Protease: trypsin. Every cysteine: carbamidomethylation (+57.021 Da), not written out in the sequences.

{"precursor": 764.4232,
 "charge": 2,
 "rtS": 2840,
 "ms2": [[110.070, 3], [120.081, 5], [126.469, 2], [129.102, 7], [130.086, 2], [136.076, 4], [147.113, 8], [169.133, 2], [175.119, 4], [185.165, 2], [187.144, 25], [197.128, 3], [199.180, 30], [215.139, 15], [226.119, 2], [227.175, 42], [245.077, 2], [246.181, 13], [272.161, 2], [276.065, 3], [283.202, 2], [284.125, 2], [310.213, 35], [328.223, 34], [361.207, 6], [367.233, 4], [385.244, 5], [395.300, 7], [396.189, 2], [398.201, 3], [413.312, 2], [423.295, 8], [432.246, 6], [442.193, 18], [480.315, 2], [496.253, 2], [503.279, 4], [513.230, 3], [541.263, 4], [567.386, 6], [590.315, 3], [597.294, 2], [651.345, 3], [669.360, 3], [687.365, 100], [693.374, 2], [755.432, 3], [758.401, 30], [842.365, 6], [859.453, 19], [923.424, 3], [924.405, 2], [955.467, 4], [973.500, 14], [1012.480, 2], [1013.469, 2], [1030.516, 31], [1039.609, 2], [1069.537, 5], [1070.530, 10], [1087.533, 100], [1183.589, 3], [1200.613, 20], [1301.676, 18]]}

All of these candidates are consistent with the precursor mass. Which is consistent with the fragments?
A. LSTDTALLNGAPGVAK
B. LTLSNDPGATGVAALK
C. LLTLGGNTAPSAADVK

Choice C (LLTLGGNTAPSAADVK).

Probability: 99%
Annotation:
m/z 147.11: y1
m/z 246.18: y2
m/z 361.21: y3
m/z 432.25: y4
m/z 503.28: y5
m/z 590.32: y6
m/z 687.37: y7
m/z 758.40: y8
m/z 859.45: y9
m/z 973.50: y10
m/z 1030.52: y11
m/z 1087.53: y12
m/z 1200.61: y13
m/z 1301.68: y14
m/z 651.35: y14++
m/z 227.18: b2
m/z 328.22: b3
m/z 129.10: y1-H2O
m/z 130.09: y1-NH3
m/z 669.36: y7-H2O
m/z 955.47: y10-H2O
m/z 1069.54: y12-H2O
m/z 1183.59: y13-NH3
m/z 310.21: b3-H2O
m/z 423.30: b4-H2O
m/z 480.32: b5-H2O
m/z 199.18: a2
m/z 187.14: int. LT-CO
m/z 197.13: int. LT-H2O
m/z 215.14: int. LT
m/z 272.16: int. TLG
m/z 385.24: int. LTLG
m/z 442.19: int. PSAAD
m/z 541.26: int. PSAADV